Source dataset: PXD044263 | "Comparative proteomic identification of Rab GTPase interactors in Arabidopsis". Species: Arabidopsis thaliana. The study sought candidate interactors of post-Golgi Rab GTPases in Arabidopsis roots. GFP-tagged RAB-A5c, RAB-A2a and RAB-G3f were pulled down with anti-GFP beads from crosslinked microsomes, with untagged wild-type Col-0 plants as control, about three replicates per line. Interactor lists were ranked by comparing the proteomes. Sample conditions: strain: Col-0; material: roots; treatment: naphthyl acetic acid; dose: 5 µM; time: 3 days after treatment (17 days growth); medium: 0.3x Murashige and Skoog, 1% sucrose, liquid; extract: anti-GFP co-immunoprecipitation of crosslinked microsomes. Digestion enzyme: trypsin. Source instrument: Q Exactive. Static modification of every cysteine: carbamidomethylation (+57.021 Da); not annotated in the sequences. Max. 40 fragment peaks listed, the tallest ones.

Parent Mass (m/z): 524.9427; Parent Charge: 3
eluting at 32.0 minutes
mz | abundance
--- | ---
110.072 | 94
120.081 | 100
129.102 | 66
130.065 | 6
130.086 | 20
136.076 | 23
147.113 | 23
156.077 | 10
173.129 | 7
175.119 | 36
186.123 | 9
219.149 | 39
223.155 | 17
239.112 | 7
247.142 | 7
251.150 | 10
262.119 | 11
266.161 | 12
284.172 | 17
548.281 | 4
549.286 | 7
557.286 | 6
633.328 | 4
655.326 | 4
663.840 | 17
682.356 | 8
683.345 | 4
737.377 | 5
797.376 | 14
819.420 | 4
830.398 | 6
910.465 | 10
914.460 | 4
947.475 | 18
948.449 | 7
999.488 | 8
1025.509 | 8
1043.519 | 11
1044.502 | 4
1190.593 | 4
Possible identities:
* VFNVENRDTLTHK 0.90
Theoretical neutral mass: 1571.8056 Da
Bond coverage: 5 of 12
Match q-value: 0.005
Observed mass: 1571.806 Da
Stretches of unproven order: N3-V4, E5-T11
Ion assignments:
147.113	y1
284.172	y2
557.286	y9^2+
663.840	y11^2+
737.377	y12^2+
247.142	b2
129.102	y1-H2O
130.086	y1-NH3
266.161	y2-H2O
548.281	y9-H2O^2+
655.326	y11-NH3^2+
219.149	a2
239.112	int TH
262.119	int FN
110.072	immonium H
120.081	immonium F